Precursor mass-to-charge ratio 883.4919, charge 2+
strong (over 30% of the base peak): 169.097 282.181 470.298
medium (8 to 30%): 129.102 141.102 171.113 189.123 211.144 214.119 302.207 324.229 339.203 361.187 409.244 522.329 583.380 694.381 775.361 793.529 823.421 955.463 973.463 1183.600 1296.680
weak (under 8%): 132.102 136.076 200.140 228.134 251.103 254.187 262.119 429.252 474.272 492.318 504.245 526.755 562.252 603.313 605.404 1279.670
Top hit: VNFLEGDPTPLLPALGL
Match confidence: 0.99
Chemical formula: C83H132N18O24 | Intensity explained: 84% | From protein: Potassium voltage-gated channel subfamily B member 1 (Kcnb1, Q03717) | Position in protein: 673-689 | Taxon: Mus musculus | Observed mass: 1764.969 Da
Peak labels: 132.102: y1; 141.102: int(PA-CO); 169.097: int(PA); 171.113: y2-H2O; 189.123: y2; 211.144: int(PL); 214.119: b2; 262.119: int(NF); 282.181: int(LPA); 302.207: y3; 324.229: int(PLL); 339.203: int(PALG); 361.187: b3; 409.244: int(PTPL); 470.298: y5; 474.272: b4; 492.318: int(PLLPA); 504.245: int(NFLE); 522.329: int(PTPLL); 583.380: y6; 603.313: b5; 605.404: int(PLLPAL); 775.361: b7; 973.463: b9; 1183.600: b11; 1279.670: b12-NH3; 1296.680: b12

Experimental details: The sample derives from Mus musculus. Experimental condition: material: brain. The enzyme used for digestion was trypsin. Which instrument? Q Exactive.